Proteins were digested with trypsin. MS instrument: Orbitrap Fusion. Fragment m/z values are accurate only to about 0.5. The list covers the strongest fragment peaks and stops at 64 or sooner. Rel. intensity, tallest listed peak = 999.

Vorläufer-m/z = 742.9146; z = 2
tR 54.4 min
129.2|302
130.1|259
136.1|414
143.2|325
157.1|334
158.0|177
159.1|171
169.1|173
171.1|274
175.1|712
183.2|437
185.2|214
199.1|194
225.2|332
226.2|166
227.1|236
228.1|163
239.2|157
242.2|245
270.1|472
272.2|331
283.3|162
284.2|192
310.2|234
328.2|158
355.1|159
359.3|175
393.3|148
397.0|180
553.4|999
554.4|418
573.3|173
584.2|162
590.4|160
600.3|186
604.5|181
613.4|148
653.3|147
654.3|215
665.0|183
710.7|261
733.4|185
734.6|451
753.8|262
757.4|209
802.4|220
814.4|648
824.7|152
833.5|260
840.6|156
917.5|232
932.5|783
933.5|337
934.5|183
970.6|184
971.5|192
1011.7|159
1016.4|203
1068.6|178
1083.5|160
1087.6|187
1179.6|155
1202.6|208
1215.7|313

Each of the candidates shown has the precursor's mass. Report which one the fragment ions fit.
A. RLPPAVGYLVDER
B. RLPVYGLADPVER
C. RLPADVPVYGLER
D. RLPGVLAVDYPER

C, RLPADVPVYGLER. Count of matched b and y ions: 4 for A, 4 for B, 9 for C and 4 for D.

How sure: 0.99
Peak assignments: a1 = 129.2, Y immonium = 136.1, y1-H2O = 157.1, y1 = 175.1, a2 = 242.2, b2 = 270.1, b5 = 553.4, b5 iso1 = 554.4, y12(2+) = 665.0, y7 = 833.5, y8 = 932.5, y8 iso1 = 933.5, b9 = 1011.7, b10 = 1068.6, y11 = 1215.7